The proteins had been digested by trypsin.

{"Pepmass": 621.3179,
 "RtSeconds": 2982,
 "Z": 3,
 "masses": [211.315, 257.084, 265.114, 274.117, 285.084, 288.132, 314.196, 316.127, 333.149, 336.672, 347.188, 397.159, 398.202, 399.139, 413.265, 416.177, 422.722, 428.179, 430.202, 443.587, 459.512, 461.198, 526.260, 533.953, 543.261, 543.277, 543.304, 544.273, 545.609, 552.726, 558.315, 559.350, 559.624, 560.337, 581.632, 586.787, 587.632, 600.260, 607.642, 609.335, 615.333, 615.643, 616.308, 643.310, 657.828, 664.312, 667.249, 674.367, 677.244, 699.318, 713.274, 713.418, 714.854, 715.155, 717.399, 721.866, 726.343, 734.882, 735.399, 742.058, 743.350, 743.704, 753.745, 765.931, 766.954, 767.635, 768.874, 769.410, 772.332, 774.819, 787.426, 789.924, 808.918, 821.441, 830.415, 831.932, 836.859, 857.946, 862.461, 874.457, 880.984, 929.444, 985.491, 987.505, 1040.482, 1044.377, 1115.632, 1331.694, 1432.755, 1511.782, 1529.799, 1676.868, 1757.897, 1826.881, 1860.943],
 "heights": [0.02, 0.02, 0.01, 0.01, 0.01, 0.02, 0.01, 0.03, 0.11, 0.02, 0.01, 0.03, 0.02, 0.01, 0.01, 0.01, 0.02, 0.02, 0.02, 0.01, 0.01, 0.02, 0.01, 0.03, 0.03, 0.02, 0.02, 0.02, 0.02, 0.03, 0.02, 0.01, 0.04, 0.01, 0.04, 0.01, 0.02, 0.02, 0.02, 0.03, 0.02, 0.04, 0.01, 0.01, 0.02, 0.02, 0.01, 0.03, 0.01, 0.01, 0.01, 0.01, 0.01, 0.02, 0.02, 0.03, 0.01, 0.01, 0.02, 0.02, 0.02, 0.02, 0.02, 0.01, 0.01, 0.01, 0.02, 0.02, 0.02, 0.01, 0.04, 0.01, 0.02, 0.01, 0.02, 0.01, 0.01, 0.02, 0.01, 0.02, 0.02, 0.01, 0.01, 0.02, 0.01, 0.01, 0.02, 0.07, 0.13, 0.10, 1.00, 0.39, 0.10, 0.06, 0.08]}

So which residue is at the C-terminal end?
K = lysine.

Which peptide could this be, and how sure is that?
NAFPTDTKAELDLVEAK
Posterior probability: 0.99

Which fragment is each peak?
{"b3-NH3": 316.127, "b3": 333.149, "y3": 347.188, "b4": 430.202, "int(FPTD)": 461.198, "int(PTDTK)": 543.277, "y10++": 558.315, "y5": 559.350, "y15+++": 559.624, "prec-NH3+++": 615.643, "b12-H2O++": 643.310, "y12-NH3++": 657.828, "y6": 674.367, "y15-NH3++": 830.415, "y16++": 874.457, "b9-NH3": 929.444, "y10": 1115.632, "y12": 1331.694, "y13": 1432.755, "y14-H2O": 1511.782, "y14": 1529.799, "y15": 1676.868}